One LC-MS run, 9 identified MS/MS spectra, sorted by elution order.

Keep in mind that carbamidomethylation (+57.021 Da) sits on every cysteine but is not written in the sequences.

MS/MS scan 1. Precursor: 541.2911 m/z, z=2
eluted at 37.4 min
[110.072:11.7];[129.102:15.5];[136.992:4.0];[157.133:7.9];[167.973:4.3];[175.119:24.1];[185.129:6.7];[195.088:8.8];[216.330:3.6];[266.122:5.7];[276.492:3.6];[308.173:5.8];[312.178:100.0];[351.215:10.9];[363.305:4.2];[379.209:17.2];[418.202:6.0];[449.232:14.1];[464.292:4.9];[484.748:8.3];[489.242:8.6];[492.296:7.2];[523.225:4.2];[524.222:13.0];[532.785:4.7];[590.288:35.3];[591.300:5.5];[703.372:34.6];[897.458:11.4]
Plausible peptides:
  LAGHLTAAGDR	firm
Modifications: none; Formula: C45H76N16O15; Precursor mass error: +0.0 ppm; Measured neutral mass: 1080.568 Da
What each peak is:
imm(H) 110.072
a2 157.133
y1 175.119
b2 185.129
internal GH 195.088
internal AGH 266.122
internal GHL 308.173
a4 351.215
b4 379.209
y4 418.202
y9^2+ 449.232
y10^2+ 484.748
y5 489.242
b5 492.296
p-17^2+ 532.785
y6 590.288
y7 703.372
y9 897.458

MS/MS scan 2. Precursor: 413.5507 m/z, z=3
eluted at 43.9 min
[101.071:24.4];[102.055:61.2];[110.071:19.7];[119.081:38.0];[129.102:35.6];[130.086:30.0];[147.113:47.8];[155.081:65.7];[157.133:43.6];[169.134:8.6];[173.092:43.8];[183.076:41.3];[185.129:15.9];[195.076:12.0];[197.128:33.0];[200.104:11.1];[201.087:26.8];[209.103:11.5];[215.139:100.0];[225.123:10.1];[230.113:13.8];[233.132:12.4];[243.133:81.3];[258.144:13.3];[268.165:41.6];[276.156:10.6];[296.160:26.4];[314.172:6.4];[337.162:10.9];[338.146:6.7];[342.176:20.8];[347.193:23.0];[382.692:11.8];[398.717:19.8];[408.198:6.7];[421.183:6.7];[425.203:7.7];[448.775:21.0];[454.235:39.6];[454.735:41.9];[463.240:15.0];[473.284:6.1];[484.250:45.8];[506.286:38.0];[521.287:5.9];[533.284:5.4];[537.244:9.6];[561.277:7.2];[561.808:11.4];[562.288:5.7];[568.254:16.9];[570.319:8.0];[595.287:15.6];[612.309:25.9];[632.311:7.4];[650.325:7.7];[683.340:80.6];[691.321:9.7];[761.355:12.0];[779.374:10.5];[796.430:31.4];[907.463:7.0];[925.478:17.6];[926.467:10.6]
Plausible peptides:
  EAIELAQHAEK	firm
Modifications: none; Formula: C53H87N15O19; Precursor mass error: +0.0 ppm; Measured neutral mass: 1237.630 Da
What each peak is:
imm(Q) 101.071
a1 102.055
imm(H) 110.071
y1-18 129.102
y1-17 130.086
y1 147.113
internal AI-28 157.133
a2 173.092
b2-18 183.076
internal AI 185.129
internal AQ 200.104
b2 201.087
internal HA 209.103
internal IE-28 215.139
internal IE-18 225.123
internal IE 243.133
y2-18 258.144
y2 276.156
b3-18 296.160
b3 314.172
internal AQH 337.162
internal HAE 338.146
y6^2+ 342.176
y3 347.193
y7^2+ 398.717
internal AQHA 408.198
b4-18 425.203
y8-18^2+ 454.235
y8-18^2+ isotope 454.735
y8^2+ 463.240
y4 484.250
y5-17 595.287
y5 612.309
y6 683.340
y7 796.430
y8-18 907.463
y8 925.478

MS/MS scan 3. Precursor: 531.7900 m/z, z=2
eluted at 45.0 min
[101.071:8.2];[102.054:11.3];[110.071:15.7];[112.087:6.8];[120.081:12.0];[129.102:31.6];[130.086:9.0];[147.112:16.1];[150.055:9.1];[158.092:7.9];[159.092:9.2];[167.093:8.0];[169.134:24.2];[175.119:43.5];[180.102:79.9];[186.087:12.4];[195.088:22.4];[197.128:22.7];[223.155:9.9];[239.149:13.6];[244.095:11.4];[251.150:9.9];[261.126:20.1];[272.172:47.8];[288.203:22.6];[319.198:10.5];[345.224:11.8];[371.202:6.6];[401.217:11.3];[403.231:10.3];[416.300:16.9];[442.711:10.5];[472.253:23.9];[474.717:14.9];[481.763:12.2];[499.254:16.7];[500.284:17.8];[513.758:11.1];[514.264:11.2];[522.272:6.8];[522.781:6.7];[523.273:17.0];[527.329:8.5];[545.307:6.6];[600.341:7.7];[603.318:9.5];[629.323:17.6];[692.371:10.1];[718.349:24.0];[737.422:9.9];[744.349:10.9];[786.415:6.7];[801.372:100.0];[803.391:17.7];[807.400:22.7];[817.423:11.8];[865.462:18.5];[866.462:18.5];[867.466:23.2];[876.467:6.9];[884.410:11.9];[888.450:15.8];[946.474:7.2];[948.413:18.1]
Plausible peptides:
  VRDFAEVAR	firm
Modifications: none; Formula: C46H75N15O14; Precursor mass error: +3.4 ppm; Measured neutral mass: 1061.565 Da
What each peak is:
imm(E) 102.054
imm(R-17) 112.087
imm(F) 120.081
y1-17 158.092
y1 175.119
b2-17 239.149
y3 345.224
b3 371.202
p-18^2+ 522.781
p-17^2+ 523.273
y5 545.307
y6 692.371
b6 718.349
y7 807.400
b7 817.423
b8 888.450
y8-17 946.474
Looks chimeric with: LM[+15.9949]GDEVEPR (2+, m/z 531.25): b2 261.126, y2 272.172, y3 401.217, y4 500.284, y5 629.323, y6 744.349, y7 801.372, y8 948.413

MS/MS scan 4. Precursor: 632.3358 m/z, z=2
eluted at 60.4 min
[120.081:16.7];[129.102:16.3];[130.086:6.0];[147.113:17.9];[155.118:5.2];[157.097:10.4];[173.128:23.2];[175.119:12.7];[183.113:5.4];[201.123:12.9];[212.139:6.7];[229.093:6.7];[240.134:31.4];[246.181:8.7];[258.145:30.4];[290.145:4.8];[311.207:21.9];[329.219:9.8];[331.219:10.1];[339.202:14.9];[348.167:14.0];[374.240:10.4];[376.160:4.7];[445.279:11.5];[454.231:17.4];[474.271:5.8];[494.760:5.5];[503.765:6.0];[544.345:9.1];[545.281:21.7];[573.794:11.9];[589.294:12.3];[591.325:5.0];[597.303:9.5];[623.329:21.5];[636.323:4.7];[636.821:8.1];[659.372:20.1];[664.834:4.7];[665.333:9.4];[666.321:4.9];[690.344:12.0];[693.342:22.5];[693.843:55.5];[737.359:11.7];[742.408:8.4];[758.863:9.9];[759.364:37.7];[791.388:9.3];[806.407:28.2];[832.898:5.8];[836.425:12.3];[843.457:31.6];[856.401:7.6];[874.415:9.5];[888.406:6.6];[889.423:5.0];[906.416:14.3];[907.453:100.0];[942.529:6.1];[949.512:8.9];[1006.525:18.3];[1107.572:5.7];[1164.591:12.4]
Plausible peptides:
  VGTVTM[+15.9949]DVAGAVK	firm
Modifications: oxidation on M6; Formula: C53H94N14O19S; Precursor mass error: +2.4 ppm; Measured neutral mass: 1262.657 Da
What each peak is:
a2 129.102
y1-17 130.086
y1 147.113
b2 157.097
internal TV-28 173.128
internal TV-18 183.113
internal TV 201.123
b3-18 240.134
y2 246.181
b3 258.145
b4-18 339.202
y4 374.240
y5 445.279
y9^2+ 454.231
y10-18^2+ 494.760
y10^2+ 503.765
y6 544.345
y11-18^2+ 545.281
y12-18^2+ 573.794
p-18^2+ 623.329
y7 659.372
y8-64 742.408
y8 806.407
y9-64 843.457
y9 907.453
y10-64 942.529
y10 1006.525
y11 1107.572
y12 1164.591
Looks chimeric with: KLATEDESIDTTDEIGR (3+, m/z 631.64): y1 175.119, y5 589.294, y6 690.344, y7 791.388, b8 874.415, y8 906.416

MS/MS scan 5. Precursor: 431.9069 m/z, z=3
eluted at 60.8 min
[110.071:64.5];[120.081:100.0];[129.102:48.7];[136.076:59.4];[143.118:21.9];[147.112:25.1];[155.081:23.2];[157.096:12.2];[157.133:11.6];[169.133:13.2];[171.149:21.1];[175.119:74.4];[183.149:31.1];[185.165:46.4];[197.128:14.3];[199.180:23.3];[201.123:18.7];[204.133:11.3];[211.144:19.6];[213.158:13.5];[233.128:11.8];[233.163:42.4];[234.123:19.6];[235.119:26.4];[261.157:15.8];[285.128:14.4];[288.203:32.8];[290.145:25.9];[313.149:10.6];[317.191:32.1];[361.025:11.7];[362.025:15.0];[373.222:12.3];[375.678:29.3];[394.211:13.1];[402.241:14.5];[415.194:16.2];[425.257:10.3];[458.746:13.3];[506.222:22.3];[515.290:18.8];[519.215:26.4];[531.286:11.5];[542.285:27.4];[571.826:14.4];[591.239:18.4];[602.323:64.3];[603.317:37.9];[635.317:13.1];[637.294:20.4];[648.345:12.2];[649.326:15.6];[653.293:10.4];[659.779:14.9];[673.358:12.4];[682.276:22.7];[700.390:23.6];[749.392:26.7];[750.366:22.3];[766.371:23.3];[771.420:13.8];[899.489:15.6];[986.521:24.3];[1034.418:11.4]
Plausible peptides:
  IPPSGAAGAFHIR	firm
Modifications: none; Formula: C59H92N18O15; Precursor mass error: -0.1 ppm; Measured neutral mass: 1292.699 Da
What each peak is:
imm(H) 110.071
imm(F) 120.081
y1 175.119
a2 183.149
b2 211.144
y2 288.203
internal PSGA 313.149
y12^3+ 394.211
y3 425.257
y11^2+ 542.285
y6 700.390
y7 771.420
y9 899.489
y10 986.521

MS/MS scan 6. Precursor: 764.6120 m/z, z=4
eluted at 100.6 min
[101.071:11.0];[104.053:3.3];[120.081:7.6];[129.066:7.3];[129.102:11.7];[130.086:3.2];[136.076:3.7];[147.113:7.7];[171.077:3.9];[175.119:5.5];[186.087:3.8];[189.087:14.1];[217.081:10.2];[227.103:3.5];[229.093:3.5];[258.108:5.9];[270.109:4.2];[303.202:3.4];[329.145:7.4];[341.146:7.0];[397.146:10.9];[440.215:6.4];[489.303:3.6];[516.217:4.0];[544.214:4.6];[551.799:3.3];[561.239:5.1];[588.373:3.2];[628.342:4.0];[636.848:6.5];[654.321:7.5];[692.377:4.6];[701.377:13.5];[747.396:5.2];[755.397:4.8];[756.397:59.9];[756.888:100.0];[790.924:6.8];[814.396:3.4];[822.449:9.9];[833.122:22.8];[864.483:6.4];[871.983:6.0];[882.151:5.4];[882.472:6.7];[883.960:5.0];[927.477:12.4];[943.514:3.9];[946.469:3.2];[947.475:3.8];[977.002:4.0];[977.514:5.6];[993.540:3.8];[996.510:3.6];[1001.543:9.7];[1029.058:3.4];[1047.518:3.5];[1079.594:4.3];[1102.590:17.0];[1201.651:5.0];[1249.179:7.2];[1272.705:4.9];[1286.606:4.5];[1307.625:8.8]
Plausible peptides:
  SEQSWDGLKDGILTM[+15.9949]APYTNMPDDVKK	good
Modifications: oxidation on M15; Formula: C132H207N33O46S2; Precursor mass error: -4.1 ppm; Measured neutral mass: 3054.419 Da
What each peak is:
imm(Q) 101.071
imm(M) 104.053
y1-18 129.102
y1-17 130.086
imm(Y) 136.076
y1 147.113
a2 189.087
b2 217.081
y4 489.303
y11^2+ 654.321
y6 701.377
y8 946.469
y8 isotope 947.475
y9 1047.518
y11 1307.625

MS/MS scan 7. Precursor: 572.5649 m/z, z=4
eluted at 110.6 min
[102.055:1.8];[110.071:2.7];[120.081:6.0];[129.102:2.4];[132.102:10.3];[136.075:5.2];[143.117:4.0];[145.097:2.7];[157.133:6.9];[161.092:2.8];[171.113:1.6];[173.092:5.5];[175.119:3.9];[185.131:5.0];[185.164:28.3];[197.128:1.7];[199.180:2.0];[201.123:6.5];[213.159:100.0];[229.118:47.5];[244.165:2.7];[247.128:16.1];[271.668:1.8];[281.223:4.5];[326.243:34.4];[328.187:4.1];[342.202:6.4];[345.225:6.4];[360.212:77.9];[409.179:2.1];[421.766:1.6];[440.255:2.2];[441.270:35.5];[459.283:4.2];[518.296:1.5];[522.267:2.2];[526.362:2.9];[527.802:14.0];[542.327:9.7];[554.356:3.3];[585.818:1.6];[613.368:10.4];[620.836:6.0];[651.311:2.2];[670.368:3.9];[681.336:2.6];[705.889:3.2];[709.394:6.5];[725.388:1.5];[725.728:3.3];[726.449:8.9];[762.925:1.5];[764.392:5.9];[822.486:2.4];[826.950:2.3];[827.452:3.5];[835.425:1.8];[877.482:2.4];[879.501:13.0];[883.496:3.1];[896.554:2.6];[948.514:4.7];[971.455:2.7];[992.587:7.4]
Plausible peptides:
  IAAEHLELAVADPDRLLDGIR	good
Modifications: none; Formula: C100H167N29O32; Precursor mass error: -1.2 ppm; Measured neutral mass: 2286.230 Da
What each peak is:
imm(E) 102.055
imm(H) 110.071
a2 157.133
y1 175.119
b2 185.131
y3 345.225
y7^2+ 421.766
b5 522.267
y9^2+ 527.802
y11^2+ 620.836
y12^2+ 670.368
y13^2+ 705.889
y20^3+ 725.388
y20^3+ isotope 725.728
b7 764.392
y15^2+ 826.950
y15^2+ isotope 827.452
b8 877.482
y16^2+ 883.496
b9 948.514
Looks chimeric with: RPDLVAGLGLIAPAGLGK (3+, m/z 573.35): y6 542.327, y7 613.368, b7 709.394, y8 726.449, b8 822.486, b9 879.501, y10 896.554, b10 992.587

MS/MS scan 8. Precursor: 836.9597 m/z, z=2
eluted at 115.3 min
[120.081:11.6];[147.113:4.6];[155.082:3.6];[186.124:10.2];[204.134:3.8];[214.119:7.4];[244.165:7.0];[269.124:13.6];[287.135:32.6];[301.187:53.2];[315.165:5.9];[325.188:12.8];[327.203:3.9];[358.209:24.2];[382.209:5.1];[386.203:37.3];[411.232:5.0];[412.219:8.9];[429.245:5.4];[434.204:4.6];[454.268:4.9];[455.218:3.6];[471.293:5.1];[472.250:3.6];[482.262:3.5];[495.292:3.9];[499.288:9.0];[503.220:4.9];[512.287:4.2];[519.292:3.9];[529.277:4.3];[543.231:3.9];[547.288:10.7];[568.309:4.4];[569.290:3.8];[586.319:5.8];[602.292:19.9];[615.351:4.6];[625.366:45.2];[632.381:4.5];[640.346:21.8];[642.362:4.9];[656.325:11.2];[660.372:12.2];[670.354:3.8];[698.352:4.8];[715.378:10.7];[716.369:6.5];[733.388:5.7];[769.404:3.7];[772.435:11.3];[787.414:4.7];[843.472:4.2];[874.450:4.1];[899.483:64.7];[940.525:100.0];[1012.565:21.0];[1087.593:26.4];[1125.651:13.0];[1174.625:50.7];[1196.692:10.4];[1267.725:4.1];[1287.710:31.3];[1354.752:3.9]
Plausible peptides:
  ATNVLSFPAFPVQPGK	firm
Modifications: none; Formula: C79H121N19O21; Precursor mass error: +3.8 ppm; Measured neutral mass: 1671.905 Da
What each peak is:
imm(F) 120.081
y1 147.113
b2-18 155.082
y2-18 186.124
y2 204.134
internal NV 214.119
b3-18 269.124
b3 287.135
y3 301.187
internal TNV 315.165
internal PVQ 325.188
internal NVL 327.203
a4 358.209
internal VQPG 382.209
b4 386.203
y4-18 411.232
y4-17 412.219
y4 429.245
a5 471.293
b5-17 482.262
b5 499.288
internal PAFPV 512.287
b6-18 568.309
b6-17 569.290
b6 586.319
y6 625.366
internal PAFPVQ 640.346
b7-18 715.378
b7 733.388
y7 772.435
y8 843.472
y9 940.525
y10 1087.593
y11 1174.625
y12 1287.710
Looks chimeric with: LGFSAALLPSASAELPK (2+, m/z 836.47): y2 244.165, b6 547.288, b7 660.372, y9 899.483, y10 1012.565, y11 1125.651, y12 1196.692, y13 1267.725, y14 1354.752

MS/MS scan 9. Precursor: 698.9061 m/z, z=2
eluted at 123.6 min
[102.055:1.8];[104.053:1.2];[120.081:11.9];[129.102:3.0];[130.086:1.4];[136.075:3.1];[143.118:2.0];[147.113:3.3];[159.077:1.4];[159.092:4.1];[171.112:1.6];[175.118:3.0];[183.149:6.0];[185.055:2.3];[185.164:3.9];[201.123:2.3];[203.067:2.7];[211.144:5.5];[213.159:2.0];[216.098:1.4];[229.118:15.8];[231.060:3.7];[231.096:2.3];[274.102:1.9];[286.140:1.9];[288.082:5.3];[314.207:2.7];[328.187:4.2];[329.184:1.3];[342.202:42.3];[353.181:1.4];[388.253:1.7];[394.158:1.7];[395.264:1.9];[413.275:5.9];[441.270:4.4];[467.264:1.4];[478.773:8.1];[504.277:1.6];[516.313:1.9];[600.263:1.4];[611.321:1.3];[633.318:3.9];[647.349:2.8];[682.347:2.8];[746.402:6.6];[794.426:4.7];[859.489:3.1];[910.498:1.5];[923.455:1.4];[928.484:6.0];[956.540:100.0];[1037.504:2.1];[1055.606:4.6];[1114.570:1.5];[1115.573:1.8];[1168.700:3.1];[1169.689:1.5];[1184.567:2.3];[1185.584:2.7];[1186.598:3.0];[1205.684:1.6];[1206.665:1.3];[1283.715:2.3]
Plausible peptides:
  IDLVPLIEESLR	firm
Modifications: none; Formula: C63H109N15O20; Precursor mass error: +0.2 ppm; Measured neutral mass: 1395.798 Da
What each peak is:
imm(E) 102.055
y1 175.118
internal PL-28 183.149
internal LV-28 185.164
a2 201.123
internal PL 211.144
internal LV 213.159
b2 229.118
a3 314.207
internal DLV 328.187
b3 342.202
a4 413.275
b4 441.270
y8^2+ 478.773
y4 504.277
y5 633.318
y6 746.402
y7 859.489
y8 956.540
y9 1055.606
y10 1168.700
y11 1283.715
Looks chimeric with: GGTGGVLSAPIFNEFMQAAVK (3+, m/z 698.70): y1 147.113, b3 216.098, y4 388.253, y5 516.313, y6 647.349, y7 794.426, b11 910.498, y9 1037.504, y10 1184.567

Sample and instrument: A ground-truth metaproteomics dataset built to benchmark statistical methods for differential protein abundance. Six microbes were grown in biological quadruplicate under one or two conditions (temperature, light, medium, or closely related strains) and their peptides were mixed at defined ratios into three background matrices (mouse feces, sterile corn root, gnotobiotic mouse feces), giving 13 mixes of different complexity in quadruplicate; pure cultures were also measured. FASP (pure cultures, matrix 1) or S-Trap (matrices 2, 3) lysis and tryptic digestion, C18 desalting; peptides mixed at defined ratios; 1 µg on 75 cm C18 nanoLC, 140 min gradient, Orbitrap Exploris 480 DDA top15. The protease used was trypsin. How were the spectra acquired? On Orbitrap Exploris 480, using HCD.